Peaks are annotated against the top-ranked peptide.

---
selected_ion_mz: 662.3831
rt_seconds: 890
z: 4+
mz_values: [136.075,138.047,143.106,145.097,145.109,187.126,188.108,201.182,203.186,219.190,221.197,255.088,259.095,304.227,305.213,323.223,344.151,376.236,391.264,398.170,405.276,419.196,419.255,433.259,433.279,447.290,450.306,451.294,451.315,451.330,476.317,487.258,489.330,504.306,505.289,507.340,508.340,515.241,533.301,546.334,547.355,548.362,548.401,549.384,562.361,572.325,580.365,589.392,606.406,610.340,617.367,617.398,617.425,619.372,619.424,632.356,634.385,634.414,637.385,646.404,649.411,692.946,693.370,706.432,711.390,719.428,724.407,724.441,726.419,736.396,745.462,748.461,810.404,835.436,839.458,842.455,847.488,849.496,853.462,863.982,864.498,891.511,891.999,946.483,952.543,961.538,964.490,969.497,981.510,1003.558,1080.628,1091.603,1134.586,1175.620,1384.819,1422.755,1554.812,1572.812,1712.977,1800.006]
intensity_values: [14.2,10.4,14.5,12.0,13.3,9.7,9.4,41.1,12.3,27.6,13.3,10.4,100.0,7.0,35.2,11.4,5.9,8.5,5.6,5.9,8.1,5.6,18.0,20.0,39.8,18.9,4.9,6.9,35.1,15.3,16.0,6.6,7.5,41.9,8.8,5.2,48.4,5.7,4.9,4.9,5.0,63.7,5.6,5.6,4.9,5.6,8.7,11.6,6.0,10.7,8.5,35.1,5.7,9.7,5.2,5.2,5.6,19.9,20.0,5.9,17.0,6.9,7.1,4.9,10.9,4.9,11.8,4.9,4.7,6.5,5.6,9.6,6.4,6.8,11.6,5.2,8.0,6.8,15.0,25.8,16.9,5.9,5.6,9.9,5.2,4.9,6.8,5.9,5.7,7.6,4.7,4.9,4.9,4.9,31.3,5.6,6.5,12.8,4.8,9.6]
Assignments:
- 451.315: y1 +K(itraq8)
- 548.362: y2 +P
- 649.411: y3 +T
- 447.290: b2 +(itraq8)-AA
- 610.340: b3 +Y
- 711.390: b4 +T
- 839.458: b5 +Q
- 952.543: b6 +L
- 1384.819: b7 +K(itraq8)
- 1712.977: b11
- 1800.006: b12 +S
- 693.370: b4-H2O
- 891.511: b12-H2O++
- 891.999: b12-NH3++
- 136.075: Y immonium
- 305.213: cleaved tag
Peptide call: (itraq8)-AAYTQLK(itraq8)PSSGSVVTPK(itraq8) (confident, 99%)
Modifications: an iTRAQ 8-plex tag on the N-terminus, an iTRAQ 8-plex tag on K7 and an iTRAQ 8-plex tag on K17; Elemental formula: C98[13C]21H200N29[15N]3O34; Theoretical neutral mass: 2645.5520 Da; Bonds covered: 11 of 16; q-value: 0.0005; Observed mass: 2645.503 Da

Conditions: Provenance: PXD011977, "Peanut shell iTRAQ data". The analysed material came from Arachis hypogaea. Sample conditions: run type: fraction series; material: shell; extract: high-pH reversed-phase peptide fraction; itraq channels: mixed treatment conditions. Proteins were proteolysed with trypsin. The mass spectrometer used for acquisition was TripleTOF 5600.